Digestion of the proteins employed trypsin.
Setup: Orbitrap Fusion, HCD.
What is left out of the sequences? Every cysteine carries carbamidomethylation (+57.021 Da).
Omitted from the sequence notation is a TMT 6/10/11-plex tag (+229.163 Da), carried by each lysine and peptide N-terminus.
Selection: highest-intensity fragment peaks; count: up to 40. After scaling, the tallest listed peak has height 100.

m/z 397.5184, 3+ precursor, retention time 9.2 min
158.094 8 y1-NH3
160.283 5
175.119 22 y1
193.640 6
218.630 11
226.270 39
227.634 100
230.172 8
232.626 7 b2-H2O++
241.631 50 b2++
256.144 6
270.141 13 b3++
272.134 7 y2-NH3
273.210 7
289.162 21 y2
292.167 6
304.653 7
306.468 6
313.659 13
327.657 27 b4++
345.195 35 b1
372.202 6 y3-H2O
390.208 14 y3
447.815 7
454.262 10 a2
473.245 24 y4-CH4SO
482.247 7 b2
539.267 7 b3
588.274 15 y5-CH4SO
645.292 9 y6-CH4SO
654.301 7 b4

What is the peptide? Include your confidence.
- DHGDM[Oxidation]TNR (0.99)

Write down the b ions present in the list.
b1, b2, b3 and b4.

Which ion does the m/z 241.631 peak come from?
That peak, m/z 241.631, is b2++: the first 2 residues (DH), charge 2+.

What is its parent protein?
Pre-mRNA-processing-splicing factor 8 (PRPF8, Q6P2Q9), residues 72 to 79.